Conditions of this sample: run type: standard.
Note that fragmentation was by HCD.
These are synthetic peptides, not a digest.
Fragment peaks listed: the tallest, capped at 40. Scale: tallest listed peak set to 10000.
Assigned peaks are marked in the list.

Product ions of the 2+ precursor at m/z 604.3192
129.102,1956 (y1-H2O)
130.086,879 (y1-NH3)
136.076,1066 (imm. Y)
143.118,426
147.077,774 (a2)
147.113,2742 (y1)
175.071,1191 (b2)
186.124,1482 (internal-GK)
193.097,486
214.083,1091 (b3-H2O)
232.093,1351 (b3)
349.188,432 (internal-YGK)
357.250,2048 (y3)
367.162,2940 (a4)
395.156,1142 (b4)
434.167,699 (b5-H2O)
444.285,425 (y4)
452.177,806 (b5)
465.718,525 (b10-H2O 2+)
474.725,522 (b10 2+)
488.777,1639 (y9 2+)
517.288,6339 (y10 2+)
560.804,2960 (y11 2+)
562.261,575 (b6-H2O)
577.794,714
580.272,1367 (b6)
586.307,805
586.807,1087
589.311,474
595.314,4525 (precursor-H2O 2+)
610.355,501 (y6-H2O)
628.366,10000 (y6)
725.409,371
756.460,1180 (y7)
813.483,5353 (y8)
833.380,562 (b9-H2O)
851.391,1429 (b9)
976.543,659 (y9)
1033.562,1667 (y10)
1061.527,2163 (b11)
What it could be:
  SSGYGKPSSPLK - 0.99
Modifications: none
Elemental formula: C53H86N14O18
Calculated mass: 1206.6245 Da
Precursor error: -0.5 ppm
Observed mass: 1206.624 Da